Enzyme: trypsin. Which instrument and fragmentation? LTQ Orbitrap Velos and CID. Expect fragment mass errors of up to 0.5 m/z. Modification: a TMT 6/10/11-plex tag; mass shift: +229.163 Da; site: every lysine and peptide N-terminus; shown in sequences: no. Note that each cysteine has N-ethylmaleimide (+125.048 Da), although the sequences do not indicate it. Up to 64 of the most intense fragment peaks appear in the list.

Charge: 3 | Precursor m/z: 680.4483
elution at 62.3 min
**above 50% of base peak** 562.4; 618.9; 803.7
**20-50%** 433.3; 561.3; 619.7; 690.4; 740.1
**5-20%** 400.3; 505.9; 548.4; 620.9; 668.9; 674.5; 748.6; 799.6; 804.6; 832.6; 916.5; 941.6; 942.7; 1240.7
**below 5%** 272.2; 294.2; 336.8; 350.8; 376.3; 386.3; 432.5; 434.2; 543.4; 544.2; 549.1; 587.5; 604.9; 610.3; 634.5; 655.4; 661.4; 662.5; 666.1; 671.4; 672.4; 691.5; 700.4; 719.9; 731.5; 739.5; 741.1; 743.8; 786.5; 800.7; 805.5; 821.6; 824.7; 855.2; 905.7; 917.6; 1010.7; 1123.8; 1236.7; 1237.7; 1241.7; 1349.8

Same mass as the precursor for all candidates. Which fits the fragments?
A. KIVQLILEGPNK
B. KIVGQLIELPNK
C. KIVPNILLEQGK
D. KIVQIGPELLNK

The peptide is KIVPNILLEQGK (C).

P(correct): 99%
What each peak is: 294.2 is b1^2, 350.8 is b2^2, 376.3 is y1, 400.3 is b3^2, 433.3 is y2, 434.2 is y2 M+1, 505.9 is b5^2, 561.3 is y3, 562.4 is b6^2, 587.5 is b1, 618.9 is b7^2, 620.9 is y9^2, 661.4 is y10-18^2, 672.4 is y4-18, 690.4 is y4, 691.5 is y4 M+1, 700.4 is b2, 740.1 is b9^2, 786.5 is y5-17, 799.6 is b3, 800.7 is b3 M+1, 803.7 is b10^2, 832.6 is b11^2, 916.5 is y6, 917.6 is y6 M+1, 1010.7 is b5, 1123.8 is b6, 1236.7 is b7, 1237.7 is b7 M+1, 1240.7 is y9, 1241.7 is y9 M+1, 1349.8 is b8